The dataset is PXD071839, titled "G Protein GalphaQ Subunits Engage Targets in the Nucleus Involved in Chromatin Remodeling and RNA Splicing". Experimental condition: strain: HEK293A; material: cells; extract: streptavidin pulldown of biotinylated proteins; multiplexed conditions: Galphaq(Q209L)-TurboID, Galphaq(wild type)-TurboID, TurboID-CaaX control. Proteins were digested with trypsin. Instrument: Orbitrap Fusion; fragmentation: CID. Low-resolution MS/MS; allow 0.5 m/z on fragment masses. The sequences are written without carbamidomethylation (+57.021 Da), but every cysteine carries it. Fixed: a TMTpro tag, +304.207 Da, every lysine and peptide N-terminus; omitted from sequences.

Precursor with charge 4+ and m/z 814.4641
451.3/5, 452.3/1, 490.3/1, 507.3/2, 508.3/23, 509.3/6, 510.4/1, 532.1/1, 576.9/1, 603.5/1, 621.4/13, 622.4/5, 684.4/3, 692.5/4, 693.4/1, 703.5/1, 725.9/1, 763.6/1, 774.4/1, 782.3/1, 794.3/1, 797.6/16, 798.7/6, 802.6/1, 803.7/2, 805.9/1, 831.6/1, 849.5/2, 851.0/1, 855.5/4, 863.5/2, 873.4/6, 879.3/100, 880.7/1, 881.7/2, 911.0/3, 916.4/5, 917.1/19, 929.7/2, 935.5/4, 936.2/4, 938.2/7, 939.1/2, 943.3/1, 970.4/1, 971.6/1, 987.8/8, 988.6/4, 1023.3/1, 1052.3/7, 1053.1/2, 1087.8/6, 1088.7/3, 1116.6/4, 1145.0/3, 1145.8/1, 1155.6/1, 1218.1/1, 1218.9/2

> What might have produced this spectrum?
1. VLSVCPSNKPAIVEAGGM[Oxidation]QALGK, confident, 99%

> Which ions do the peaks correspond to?
y1 at 451.3, y1 13C at 452.3, y2 at 508.3, y2 13C at 509.3, y3 at 621.4, y3 13C at 622.4, y4 at 692.5, y4 13C at 693.4, b9²⁺ at 797.6, b12²⁺ at 938.2, b13²⁺ at 987.8, b14²⁺ at 1052.3, b15²⁺ at 1087.8, b17²⁺ at 1145.0

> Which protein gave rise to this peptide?
Junction plakoglobin (JUP, P14923), residues 337 to 359.

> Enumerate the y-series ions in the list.
y1, y2, y3 and y4.

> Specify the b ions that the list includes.
b9, b12, b13, b14, b15 and b17.

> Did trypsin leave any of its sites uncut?
Count: 0.